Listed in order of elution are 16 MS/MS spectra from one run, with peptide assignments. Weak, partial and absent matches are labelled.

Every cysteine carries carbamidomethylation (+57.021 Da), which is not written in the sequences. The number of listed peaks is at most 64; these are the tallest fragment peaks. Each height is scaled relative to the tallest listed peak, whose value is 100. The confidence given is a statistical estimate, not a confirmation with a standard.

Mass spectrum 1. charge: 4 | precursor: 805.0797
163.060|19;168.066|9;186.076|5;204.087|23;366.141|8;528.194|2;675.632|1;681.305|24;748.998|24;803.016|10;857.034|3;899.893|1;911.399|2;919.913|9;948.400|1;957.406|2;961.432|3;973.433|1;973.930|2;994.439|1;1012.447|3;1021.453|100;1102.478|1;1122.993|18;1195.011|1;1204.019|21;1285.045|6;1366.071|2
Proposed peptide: unidentified

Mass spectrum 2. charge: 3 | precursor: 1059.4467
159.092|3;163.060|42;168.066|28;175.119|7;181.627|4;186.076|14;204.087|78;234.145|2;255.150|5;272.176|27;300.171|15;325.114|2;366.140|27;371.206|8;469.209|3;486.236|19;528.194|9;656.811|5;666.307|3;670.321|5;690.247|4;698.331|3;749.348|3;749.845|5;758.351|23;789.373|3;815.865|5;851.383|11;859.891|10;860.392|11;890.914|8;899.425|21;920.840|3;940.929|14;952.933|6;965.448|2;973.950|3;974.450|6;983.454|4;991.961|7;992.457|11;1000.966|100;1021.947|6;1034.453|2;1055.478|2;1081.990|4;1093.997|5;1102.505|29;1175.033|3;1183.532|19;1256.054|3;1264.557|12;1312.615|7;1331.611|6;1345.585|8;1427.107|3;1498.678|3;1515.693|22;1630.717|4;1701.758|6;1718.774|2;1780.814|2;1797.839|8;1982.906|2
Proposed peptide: WIADPSPQN[Glycan:HexNAc2Hex6]STTEHSK
Confidence: highly likely
Molecular formula: C129H202N24O68; Monoisotopic mass: 3175.3086 Da; Precursor error: +3.0 ppm; Share of listed intensity explained: 64%
Fragment ions: 1000.966 = Y1 2+ | 204.087 = ox HexNAc | 1102.505 = Y2 2+ | 168.066 = ox HexNAc-2H2O | 272.176 = a2 | 366.140 = ox HexHexNAc | 899.425 = Y0 2+ | 486.236 = b4 | 1183.532 = Y3 2+ | 300.171 = b2 | 186.076 = ox HexNAc-H2O | 1264.557 = Y4 2+ | 992.457 = b9-NH3 | 528.194 = ox Hex2HexNAc | 1797.839 = Y0 | 1345.585 = Y5 2+ | 371.206 = b3 | 1312.615 = y12 | 656.811 = y12 2+ | 670.321 = b6 | 749.845 = y14 2+ | 789.373 = y7 | 159.092 = imm. W | 1498.678 = y14 | 234.145 = y2

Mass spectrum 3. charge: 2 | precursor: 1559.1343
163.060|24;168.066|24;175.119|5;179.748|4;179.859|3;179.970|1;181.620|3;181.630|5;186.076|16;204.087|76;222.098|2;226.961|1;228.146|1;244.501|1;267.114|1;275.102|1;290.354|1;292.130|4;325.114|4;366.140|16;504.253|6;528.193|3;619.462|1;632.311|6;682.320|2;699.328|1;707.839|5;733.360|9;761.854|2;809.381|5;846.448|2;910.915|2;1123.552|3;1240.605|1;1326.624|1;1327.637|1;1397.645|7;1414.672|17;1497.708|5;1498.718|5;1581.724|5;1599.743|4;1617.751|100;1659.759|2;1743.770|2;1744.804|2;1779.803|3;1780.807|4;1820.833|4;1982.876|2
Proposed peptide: YQYN[Glycan:HexNAc2Hex8]LTQGGSQR
Confidence: highly likely
Molecular formula: C124H197N21O71; Monoisotopic mass: 3116.2450 Da; Precursor error: +2.9 ppm; Share of listed intensity explained: 76%
Fragment ions: 1617.751 = Y1 | 204.087 = ox HexNAc | 168.066 = ox HexNAc-2H2O | 1414.672 = Y0 | 366.140 = ox HexHexNAc | 186.076 = ox HexNAc-H2O | 733.360 = y7 | 504.253 = y5 | 632.311 = y6 | 175.119 = y1 | 707.839 = Y0 2+ | 809.381 = Y1 2+ | 1820.833 = Y2 | 292.130 = b2 | 1123.552 = y10 | 528.193 = ox Hex2HexNAc | 682.320 = b5 | 1982.876 = Y3 | 910.915 = Y2 2+ | 846.448 = y8 | 275.102 = b2-NH3

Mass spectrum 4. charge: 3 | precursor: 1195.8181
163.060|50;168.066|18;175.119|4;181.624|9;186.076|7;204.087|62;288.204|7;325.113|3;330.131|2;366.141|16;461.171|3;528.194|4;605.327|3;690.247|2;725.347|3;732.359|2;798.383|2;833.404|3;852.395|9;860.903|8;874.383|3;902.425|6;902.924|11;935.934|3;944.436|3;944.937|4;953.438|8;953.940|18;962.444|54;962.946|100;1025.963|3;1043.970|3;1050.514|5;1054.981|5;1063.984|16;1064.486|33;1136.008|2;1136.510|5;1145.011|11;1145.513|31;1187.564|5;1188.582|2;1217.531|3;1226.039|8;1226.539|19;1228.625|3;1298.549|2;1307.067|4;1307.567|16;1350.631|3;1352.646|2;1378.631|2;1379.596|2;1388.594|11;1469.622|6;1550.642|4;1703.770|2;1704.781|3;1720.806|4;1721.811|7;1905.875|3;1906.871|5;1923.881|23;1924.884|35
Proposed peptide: EEAMLYHN[Glycan:HexNAc2Hex9]QTSELR
Confidence: highly likely
Molecular formula: C142H229N23O81S; Monoisotopic mass: 3584.4228 Da; Precursor error: +2.7 ppm; Share of listed intensity explained: 63%
Fragment ions: 962.946 = Y1 2+ isotope | 204.087 = ox HexNAc | 962.444 = Y1 2+ | 1924.884 = Y1 isotope | 1064.486 = Y2 2+ isotope | 1923.881 = Y1 | 1226.539 = Y4 2+ isotope | 168.066 = ox HexNAc-2H2O | 1063.984 = Y2 2+ | 366.141 = ox HexHexNAc | 1145.011 = Y3 2+ | 1226.039 = Y4 2+ | 860.903 = Y0 2+ | 186.076 = ox HexNAc-H2O | 1721.811 = Y0 isotope | 288.204 = y2 | 175.119 = y1 | 528.194 = ox Hex2HexNAc | 1307.067 = Y5 2+ | 1720.806 = Y0 | 461.171 = b4 | 605.327 = y5 | 874.383 = b7 | 1217.531 = b10 | 330.131 = b3

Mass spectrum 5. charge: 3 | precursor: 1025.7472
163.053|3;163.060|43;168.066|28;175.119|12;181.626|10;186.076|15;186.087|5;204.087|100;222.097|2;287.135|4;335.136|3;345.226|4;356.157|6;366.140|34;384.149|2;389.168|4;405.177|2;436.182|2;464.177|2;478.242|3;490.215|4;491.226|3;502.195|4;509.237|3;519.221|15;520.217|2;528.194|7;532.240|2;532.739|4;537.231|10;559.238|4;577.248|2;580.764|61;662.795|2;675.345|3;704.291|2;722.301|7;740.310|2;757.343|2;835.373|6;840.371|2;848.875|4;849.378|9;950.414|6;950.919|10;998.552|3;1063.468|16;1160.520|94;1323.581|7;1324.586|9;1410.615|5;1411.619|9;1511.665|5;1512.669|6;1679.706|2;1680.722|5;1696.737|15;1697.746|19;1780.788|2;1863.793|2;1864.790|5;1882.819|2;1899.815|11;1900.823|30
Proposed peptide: N[Glycan:HexNAc2Hex6]ATSYPPMCSQDAVR
Confidence: highly likely
Molecular formula: C121H195N23O65S2; Monoisotopic mass: 3074.2102 Da; Precursor error: +3.1 ppm; Share of listed intensity explained: 74%
Fragment ions: 204.087 = ox HexNAc | 1160.520 = y10 | 580.764 = y10 2+ | 366.140 = ox HexHexNAc | 168.066 = ox HexNAc-2H2O | 1697.746 = Y0 isotope | 1063.468 = y9 | 1696.737 = Y0 | 519.221 = b5-H2O | 186.076 = ox HexNAc-H2O | 175.119 = y1 | 1899.815 = Y1 | 537.231 = b5 | 950.919 = Y1 2+ isotope | 1324.586 = y11 isotope | 1323.581 = y11 | 528.194 = ox Hex2HexNAc | 356.157 = b4-H2O | 950.414 = Y1 2+ | 835.373 = y7 | 1512.669 = y13 isotope | 1410.615 = y12 | 186.087 = b2 | 1511.665 = y13 | 848.875 = Y0 2+ | 287.135 = b3 | 345.226 = y3 | 509.237 = a5 | 675.345 = y6 | 532.240 = y9 2+

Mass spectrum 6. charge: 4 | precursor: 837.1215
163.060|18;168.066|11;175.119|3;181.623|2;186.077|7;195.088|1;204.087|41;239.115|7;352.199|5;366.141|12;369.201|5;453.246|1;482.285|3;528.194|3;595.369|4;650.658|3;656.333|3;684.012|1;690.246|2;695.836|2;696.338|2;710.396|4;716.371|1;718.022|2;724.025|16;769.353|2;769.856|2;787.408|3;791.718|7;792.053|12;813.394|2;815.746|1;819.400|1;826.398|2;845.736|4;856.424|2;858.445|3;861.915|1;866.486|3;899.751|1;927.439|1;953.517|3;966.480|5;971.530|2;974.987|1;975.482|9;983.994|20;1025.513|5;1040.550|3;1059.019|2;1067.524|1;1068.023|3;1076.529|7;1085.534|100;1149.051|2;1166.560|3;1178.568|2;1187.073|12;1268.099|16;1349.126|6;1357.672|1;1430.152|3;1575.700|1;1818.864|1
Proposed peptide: THLTCSLN[Glycan:HexNAc2Hex6]SSGVDIIGHR
Confidence: highly likely
Molecular formula: C133H221N29O68S; Monoisotopic mass: 3344.4447 Da; Precursor error: +3.6 ppm; Share of listed intensity explained: 78%
Fragment ions: 1085.534 = Y1 2+ | 204.087 = ox HexNAc | 983.994 = Y0 2+ | 724.025 = Y1 3+ | 1268.099 = Y3 2+ | 1187.073 = Y2 2+ | 366.141 = ox HexHexNAc | 792.053 = Y2 3+ isotope | 168.066 = ox HexNAc-2H2O | 186.077 = ox HexNAc-H2O | 791.718 = Y2 3+ | 239.115 = b2 | 1349.126 = Y4 2+ | 369.201 = y3 | 352.199 = b3 | 845.736 = Y3 3+ | 710.396 = y6 | 595.369 = y5 | 528.194 = ox Hex2HexNAc | 866.486 = y8 | 482.285 = y4 | 1430.152 = Y5 2+ | 656.333 = Y0 3+ | 175.119 = y1 | 1040.550 = y10 | 953.517 = y9 | 813.394 = b7 | 856.424 = y16-NH3 2+ | 195.088 = GH internal | 819.400 = b16-H2O 2+ | 453.246 = b4 | 927.439 = b8 | 899.751 = Y4 3+

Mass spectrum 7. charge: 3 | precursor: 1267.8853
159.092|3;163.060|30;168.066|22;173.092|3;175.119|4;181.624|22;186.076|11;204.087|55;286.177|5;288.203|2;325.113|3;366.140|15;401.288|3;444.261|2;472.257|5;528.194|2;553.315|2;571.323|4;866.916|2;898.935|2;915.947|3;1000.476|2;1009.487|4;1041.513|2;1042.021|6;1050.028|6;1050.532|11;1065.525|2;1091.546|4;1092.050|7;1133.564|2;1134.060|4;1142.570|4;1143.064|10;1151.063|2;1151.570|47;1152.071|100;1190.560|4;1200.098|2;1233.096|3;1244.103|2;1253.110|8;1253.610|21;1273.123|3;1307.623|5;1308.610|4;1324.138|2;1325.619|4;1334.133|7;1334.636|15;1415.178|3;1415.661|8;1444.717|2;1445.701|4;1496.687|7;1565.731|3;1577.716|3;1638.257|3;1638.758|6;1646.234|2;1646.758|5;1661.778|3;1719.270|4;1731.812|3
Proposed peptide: TALWVATDHNTDN[Glycan:HexNAc2Hex8]TSAILR
Confidence: highly likely
Molecular formula: C154H249N29O81; Monoisotopic mass: 3800.6257 Da; Precursor error: +2.2 ppm; Share of listed intensity explained: 65%
Fragment ions: 1152.071 = Y1 2+ isotope | 204.087 = ox HexNAc | 1151.570 = Y1 2+ | 168.066 = ox HexNAc-2H2O | 1253.610 = Y2 2+ isotope | 366.140 = ox HexHexNAc | 1334.636 = Y3 2+ isotope | 186.076 = ox HexNAc-H2O | 1050.532 = Y0 2+ isotope | 1253.110 = Y2 2+ | 1334.133 = Y3 2+ | 1050.028 = Y0 2+ | 472.257 = b4 | 286.177 = b3 | 175.119 = y1 | 571.323 = b5 | 1325.619 = b12 | 159.092 = imm. W | 173.092 = b2 | 401.288 = y3 | 528.194 = ox Hex2HexNAc | 288.203 = y2 | 444.261 = a4 | 898.935 = y16-NH3 2+ | 553.315 = b5-H2O

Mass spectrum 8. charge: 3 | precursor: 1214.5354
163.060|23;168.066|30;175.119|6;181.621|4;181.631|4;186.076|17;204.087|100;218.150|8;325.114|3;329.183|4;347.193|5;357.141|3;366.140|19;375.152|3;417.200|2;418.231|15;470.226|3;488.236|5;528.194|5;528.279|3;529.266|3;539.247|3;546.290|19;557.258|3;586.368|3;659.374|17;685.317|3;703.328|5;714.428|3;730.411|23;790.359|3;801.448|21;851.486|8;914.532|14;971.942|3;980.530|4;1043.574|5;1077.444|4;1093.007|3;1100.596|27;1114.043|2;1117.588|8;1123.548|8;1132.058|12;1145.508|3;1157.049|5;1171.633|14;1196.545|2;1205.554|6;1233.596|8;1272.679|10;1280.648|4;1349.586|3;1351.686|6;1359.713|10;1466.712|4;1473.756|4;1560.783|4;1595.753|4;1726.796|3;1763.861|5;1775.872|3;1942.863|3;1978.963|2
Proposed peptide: LSDTASQSN[Glycan:HexNAc2Hex6]STAGELAALQAEAK
Confidence: highly likely
Molecular formula: C144H241N29O79; Monoisotopic mass: 3640.5732 Da; Precursor error: +3.1 ppm; Share of listed intensity explained: 76%
Fragment ions: 204.087 = ox HexNAc | 168.066 = ox HexNAc-2H2O | 1100.596 = y11 | 730.411 = y7 | 801.448 = y8 | 546.290 = y5 | 366.140 = ox HexHexNAc | 659.374 = y6 | 186.076 = ox HexNAc-H2O | 418.231 = y4 | 914.532 = y9 | 1171.633 = y12 | 1132.058 = Y0 2+ | 1272.679 = y13 | 1359.713 = y14 | 1233.596 = Y1 2+ | 218.150 = y2 | 1043.574 = y10 | 703.328 = b7 | 528.194 = ox Hex2HexNAc | 347.193 = y3 | 488.236 = b5 | 1560.783 = y16 | 1473.756 = y15 | 329.183 = y3-H2O | 790.359 = b8 | 470.226 = b5-H2O | 528.279 = y5-H2O | 1145.508 = b12-H2O | 375.152 = SDTA internal | 685.317 = b7-H2O | 1349.586 = b14 | 557.258 = b6-H2O | 529.266 = y5-NH3 | 1775.872 = y18 | 417.200 = b4

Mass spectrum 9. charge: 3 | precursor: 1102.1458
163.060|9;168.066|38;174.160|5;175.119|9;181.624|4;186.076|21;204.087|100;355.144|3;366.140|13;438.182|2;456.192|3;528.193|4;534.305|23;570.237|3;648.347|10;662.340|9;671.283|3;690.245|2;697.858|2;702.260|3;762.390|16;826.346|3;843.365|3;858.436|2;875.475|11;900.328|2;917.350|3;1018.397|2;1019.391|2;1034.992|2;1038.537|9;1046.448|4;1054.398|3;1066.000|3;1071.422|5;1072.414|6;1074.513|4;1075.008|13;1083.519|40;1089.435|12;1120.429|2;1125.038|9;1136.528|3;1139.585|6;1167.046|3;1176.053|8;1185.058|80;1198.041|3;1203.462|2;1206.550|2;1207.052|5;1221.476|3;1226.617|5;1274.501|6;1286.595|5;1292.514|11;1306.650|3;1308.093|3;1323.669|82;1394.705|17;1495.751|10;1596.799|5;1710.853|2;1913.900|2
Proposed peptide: MDPPCTN[Glycan:HexNAc2Hex3]TTAPSTYLNNPYVR
Confidence: highly likely
Molecular formula: C137H214N30O60S2; Monoisotopic mass: 3303.4058 Da; Precursor error: +3.0 ppm; Share of listed intensity explained: 74%
Fragment ions: 204.087 = ox HexNAc | 1323.669 = y11 | 1083.519 = y19 2+ | 168.066 = ox HexNAc-2H2O | 534.305 = y4 | 186.076 = ox HexNAc-H2O | 1394.705 = y12 | 762.390 = y6 | 366.140 = ox HexHexNAc | 1075.008 = y19-NH3 2+ | 1089.435 = b10 | 875.475 = y7 | 1495.751 = y13 | 648.347 = y5 | 175.119 = y1 | 662.340 = y11 2+ | 1038.537 = y8 | 1072.414 = b10-NH3 | 1139.585 = y9 | 1226.617 = y10 | 1207.052 = Y0 2+ isotope | 1071.422 = b10-H2O | 1596.799 = y14 | 528.193 = ox Hex2HexNAc | 1074.513 = y19-H2O 2+ | 671.283 = PPCTNT internal | 702.260 = b6 | 1308.093 = Y1 2+ | 570.237 = PPCTN internal | 456.192 = PPCT internal | 355.144 = PPC internal | 917.350 = b8 | 1306.650 = y11-NH3 | 1206.550 = Y0 2+ | 1034.992 = y18 2+ | 900.328 = b8-NH3 | 1018.397 = b9 | 697.858 = y12 2+ | 1710.853 = y15

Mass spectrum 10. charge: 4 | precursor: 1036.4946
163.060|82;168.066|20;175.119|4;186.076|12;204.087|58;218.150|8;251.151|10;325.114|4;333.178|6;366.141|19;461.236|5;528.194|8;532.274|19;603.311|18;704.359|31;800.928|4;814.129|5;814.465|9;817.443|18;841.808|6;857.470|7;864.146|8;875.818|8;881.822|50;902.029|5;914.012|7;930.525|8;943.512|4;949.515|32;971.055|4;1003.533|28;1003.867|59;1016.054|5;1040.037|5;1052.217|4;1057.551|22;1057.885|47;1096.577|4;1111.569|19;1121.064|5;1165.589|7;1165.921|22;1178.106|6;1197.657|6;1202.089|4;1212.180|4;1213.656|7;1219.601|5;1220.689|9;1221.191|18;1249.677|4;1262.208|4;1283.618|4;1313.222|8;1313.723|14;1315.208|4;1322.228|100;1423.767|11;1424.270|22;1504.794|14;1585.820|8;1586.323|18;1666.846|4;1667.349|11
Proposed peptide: HLN[Glycan:HexNAc2Hex8]SSVPRPQPAILLLTAAQDAK
Confidence: highly likely
Molecular formula: C172H288N34O82; Monoisotopic mass: 4141.9411 Da; Precursor error: +2.0 ppm; Share of listed intensity explained: 75%
Fragment ions: 1322.228 = Y1 2+ | 1003.867 = Y3 3+ isotope | 204.087 = ox HexNAc | 881.822 = Y1 3+ | 1057.885 = Y4 3+ isotope | 949.515 = Y2 3+ | 704.359 = y7 | 1003.533 = Y3 3+ | 1424.270 = Y2 2+ isotope | 1057.551 = Y4 3+ | 168.066 = ox HexNAc-2H2O | 532.274 = y5 | 366.141 = ox HexHexNAc | 1111.569 = Y5 3+ | 603.311 = y6 | 1221.191 = Y0 2+ isotope | 1586.323 = Y4 2+ isotope | 817.443 = y8 | 1504.794 = Y3 2+ | 186.076 = ox HexNAc-H2O | 1423.767 = Y2 2+ | 1667.349 = Y5 2+ isotope | 251.151 = b2 | 1220.689 = Y0 2+ | 814.465 = Y0 3+ isotope | 1585.820 = Y4 2+ | 528.194 = ox Hex2HexNAc | 218.150 = y2 | 930.525 = y9 | 1213.656 = b11 | 333.178 = y3 | 902.029 = y17 2+ | 461.236 = y4 | 814.129 = Y0 3+ | 1666.846 = Y5 2+

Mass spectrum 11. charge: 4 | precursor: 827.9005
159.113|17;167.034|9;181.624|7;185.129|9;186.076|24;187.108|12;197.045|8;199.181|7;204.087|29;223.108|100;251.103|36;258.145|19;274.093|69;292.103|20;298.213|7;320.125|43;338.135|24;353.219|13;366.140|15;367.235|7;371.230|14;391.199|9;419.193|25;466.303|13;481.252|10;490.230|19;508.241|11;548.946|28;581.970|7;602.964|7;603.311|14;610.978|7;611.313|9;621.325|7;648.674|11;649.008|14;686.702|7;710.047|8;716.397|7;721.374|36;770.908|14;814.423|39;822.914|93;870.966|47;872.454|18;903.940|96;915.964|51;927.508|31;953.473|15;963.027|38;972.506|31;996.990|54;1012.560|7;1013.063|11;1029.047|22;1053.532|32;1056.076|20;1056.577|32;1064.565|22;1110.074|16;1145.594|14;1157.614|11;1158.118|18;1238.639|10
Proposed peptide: no peptide assigned

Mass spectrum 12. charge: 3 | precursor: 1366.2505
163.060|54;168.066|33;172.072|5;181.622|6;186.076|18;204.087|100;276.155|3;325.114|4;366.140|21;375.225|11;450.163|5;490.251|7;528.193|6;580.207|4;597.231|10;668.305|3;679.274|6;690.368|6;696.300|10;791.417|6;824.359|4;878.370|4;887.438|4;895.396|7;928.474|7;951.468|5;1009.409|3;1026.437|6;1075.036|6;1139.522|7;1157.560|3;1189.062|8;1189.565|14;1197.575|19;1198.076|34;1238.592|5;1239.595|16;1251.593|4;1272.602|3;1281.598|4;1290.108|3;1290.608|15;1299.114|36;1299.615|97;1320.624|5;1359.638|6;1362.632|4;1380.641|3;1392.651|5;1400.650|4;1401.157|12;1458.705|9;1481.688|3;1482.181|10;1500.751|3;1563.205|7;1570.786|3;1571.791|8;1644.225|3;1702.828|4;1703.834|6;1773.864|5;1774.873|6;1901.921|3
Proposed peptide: GNYDFVQAMIVNN[Glycan:HexNAc2Hex8]HTSLDVEK
Confidence: highly likely
Molecular formula: C168H266N30O85S; Monoisotopic mass: 4095.7135 Da; Precursor error: +3.9 ppm; Share of listed intensity explained: 68%; Protein match: Neutral cholesterol ester hydrolase 1 (Nceh1, G3H6H1)
Fragment ions: 204.087 = ox HexNAc | 1299.615 = Y1 2+ isotope | 1299.114 = Y1 2+ | 1198.076 = Y0 2+ isotope | 168.066 = ox HexNAc-2H2O | 366.140 = ox HexHexNAc | 1197.575 = Y0 2+ | 186.076 = ox HexNAc-H2O | 375.225 = y3 | 696.300 = b6 | 1482.181 = Y3 2+ isotope | 597.231 = b5 | 895.396 = b8 | 490.251 = y4 | 928.474 = y8 | 1139.522 = b10 | 791.417 = y7 | 690.368 = y6 | 1026.437 = b9 | 528.193 = ox Hex2HexNAc | 679.274 = b6-NH3 | 172.072 = b2 | 1238.592 = b11 | 450.163 = b4 | 878.370 = b8-NH3 | 580.207 = b5-NH3 | 824.359 = b7 | 1400.650 = Y2 2+ | 276.155 = y2 | 1009.409 = b9-NH3 | 668.305 = a6 | 1570.786 = y14 | 1481.688 = Y3 2+

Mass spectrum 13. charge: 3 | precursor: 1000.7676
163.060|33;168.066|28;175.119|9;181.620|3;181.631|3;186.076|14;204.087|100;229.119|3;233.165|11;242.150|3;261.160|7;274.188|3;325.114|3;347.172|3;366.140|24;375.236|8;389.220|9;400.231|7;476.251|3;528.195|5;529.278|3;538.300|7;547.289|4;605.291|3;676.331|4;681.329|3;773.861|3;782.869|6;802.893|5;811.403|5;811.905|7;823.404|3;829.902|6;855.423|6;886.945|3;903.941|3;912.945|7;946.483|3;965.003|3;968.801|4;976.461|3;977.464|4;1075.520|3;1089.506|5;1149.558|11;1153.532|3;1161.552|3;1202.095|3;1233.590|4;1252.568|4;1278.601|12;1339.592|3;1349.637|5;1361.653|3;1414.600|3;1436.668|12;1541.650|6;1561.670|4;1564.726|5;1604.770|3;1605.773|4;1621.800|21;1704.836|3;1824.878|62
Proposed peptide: FLQSAEFFN[Glycan:HexNAc2Hex6]YTVR
Confidence: highly likely
Molecular formula: C129H194N20O61; Monoisotopic mass: 2999.2693 Da; Precursor error: +3.9 ppm; Share of listed intensity explained: 65%
Fragment ions: 204.087 = ox HexNAc | 1824.878 = Y1 | 168.066 = ox HexNAc-2H2O | 366.140 = ox HexHexNAc | 1621.800 = Y0 | 186.076 = ox HexNAc-H2O | 233.165 = a2 | 175.119 = y1 | 389.220 = b3 | 375.236 = y3 | 912.945 = Y1 2+ | 538.300 = y4 | 811.905 = Y0 2+ isotope | 261.160 = b2 | 811.403 = Y0 2+ | 528.195 = ox Hex2HexNAc | 676.331 = b6 | 1233.590 = y10 | 547.289 = b5 | 1075.520 = y8 | 274.188 = y2 | 823.404 = b7 | 529.278 = b5-H2O | 242.150 = LQ internal | 946.483 = y7 | 681.329 = y11 2+ | 1361.653 = y11 | 476.251 = b4

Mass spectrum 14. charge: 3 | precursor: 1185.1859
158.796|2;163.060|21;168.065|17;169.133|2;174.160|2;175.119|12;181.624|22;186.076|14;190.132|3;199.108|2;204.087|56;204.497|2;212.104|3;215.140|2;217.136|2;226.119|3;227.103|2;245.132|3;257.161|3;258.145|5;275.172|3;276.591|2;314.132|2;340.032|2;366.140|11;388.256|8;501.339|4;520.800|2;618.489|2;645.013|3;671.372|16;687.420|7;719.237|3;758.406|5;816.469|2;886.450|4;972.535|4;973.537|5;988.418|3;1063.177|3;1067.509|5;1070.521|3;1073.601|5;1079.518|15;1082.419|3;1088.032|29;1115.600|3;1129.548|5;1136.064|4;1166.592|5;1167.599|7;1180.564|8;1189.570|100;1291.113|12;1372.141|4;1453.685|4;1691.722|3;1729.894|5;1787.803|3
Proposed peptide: LMFSEDQHN[Glycan:HexNAc2Hex6]GSLEWLLQK
Confidence: highly likely
Molecular formula: C149H233N27O70S; Monoisotopic mass: 3552.5223 Da; Precursor error: +3.8 ppm; Share of listed intensity explained: 59%
Fragment ions: 1189.570 = Y1 2+ | 204.087 = ox HexNAc | 1088.032 = Y0 2+ | 168.065 = ox HexNAc-2H2O | 186.076 = ox HexNAc-H2O | 1291.113 = Y2 2+ | 366.140 = ox HexHexNAc | 388.256 = y3 | 687.420 = y5 | 258.145 = y2-NH3 | 1073.601 = y9 | 1372.141 = Y3 2+ | 501.339 = y4 | 988.418 = b8 | 1787.803 = b15 | 257.161 = y2-H2O | 275.172 = y2 | 245.132 = b2 | 816.469 = y6 | 217.136 = a2

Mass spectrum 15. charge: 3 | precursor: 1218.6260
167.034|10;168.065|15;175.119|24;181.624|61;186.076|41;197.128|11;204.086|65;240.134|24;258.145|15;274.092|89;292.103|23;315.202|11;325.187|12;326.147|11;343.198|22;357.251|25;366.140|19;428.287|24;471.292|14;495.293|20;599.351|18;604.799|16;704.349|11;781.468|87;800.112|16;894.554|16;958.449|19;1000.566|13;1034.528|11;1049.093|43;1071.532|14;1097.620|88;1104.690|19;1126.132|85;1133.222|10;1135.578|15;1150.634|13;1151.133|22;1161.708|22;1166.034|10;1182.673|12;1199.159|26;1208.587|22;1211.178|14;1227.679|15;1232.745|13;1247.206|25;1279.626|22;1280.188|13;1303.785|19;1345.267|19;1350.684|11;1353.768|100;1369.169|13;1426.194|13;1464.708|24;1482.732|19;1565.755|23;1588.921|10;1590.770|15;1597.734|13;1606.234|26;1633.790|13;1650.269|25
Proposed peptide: LTAGLGPPPTAAAGLDAAGPLLPGRPQVK with O-linked sugar of composition HexNAc1Hex1NeuAc2 (+947.323 Da); the site is not settled
Confidence: highly likely
Fragment ions: 1353.768 = Y0 2+ | 274.092 = ox NeuAc-H2O | 1097.620 = y23 2+ | 781.468 = y7 | 1126.132 = y24 2+ | 204.086 = ox HexNAc | 1049.093 = y22 2+ | 186.076 = ox HexNAc-H2O | 292.103 = ox NeuAc | 1161.708 = y11 | 343.198 = b4 | 495.293 = b6-H2O | 1303.785 = y13 | 1104.690 = y10 | 366.140 = ox HexHexNAc | 894.554 = y8 | 168.065 = ox HexNAc-2H2O | 1211.178 = y26 2+ | 471.292 = y4 | 1232.745 = y12 | 1000.566 = y21 2+ | 325.187 = b4-H2O | 1182.673 = y25 2+ | 197.128 = b2-H2O | 315.202 = a4 | 1588.921 = y16

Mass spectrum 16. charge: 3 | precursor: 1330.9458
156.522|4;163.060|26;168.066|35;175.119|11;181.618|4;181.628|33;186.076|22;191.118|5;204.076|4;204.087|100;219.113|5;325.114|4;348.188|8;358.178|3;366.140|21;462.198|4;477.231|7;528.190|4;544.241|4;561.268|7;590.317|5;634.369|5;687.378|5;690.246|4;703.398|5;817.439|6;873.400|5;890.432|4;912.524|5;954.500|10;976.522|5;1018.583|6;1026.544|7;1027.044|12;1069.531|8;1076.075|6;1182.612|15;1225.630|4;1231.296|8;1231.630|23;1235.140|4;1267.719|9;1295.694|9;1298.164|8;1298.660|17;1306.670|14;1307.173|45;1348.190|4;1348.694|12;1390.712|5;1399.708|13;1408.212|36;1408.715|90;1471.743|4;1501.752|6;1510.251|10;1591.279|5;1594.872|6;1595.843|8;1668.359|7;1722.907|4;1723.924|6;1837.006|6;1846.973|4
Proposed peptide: AFEN[Glycan:HexNAc2Hex6]VTDLQWLILDHNLLENSK
Confidence: highly likely
Molecular formula: C170H268N32O77; Monoisotopic mass: 3989.8039 Da; Precursor error: +2.9 ppm; Share of listed intensity explained: 60%
Fragment ions: 204.087 = ox HexNAc | 1408.715 = Y1 2+ isotope | 1408.212 = Y1 2+ | 168.066 = ox HexNAc-2H2O | 186.076 = ox HexNAc-H2O | 366.140 = ox HexHexNAc | 1182.612 = y10 | 1306.670 = Y0 2+ | 1027.044 = y17 2+ isotope | 954.500 = y8 | 1295.694 = y11 | 1069.531 = y9 | 348.188 = y3 | 477.231 = y4 | 561.268 = b5 | 1026.544 = y17 2+ | 817.439 = y7 | 1076.075 = y18 2+ | 1594.872 = y13 | 1723.924 = y14 isotope | 703.398 = y6 | 219.113 = b2 | 191.118 = a2 | 873.400 = b8-NH3 | 590.317 = y5 | 544.241 = b5-NH3 | 1722.907 = y14 | 890.432 = b8 | 528.190 = ox Hex2HexNAc | 462.198 = b4

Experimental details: Source species: Cricetulus griseus. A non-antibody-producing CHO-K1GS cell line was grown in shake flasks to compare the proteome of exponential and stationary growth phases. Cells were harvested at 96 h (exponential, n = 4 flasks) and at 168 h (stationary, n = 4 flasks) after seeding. Sample details: strain: CHO-K1GS (non-antibody producing); material: cell pellet; medium: CD FortiCHO with 4 mM L-glutamine; treatment: cycloheximide before harvest; dose: 100 µg/ml for 5 min; time: 96 h (exponential phase). Protease used: trypsin. Instrument: Orbitrap Eclipse (fragmentation by HCD).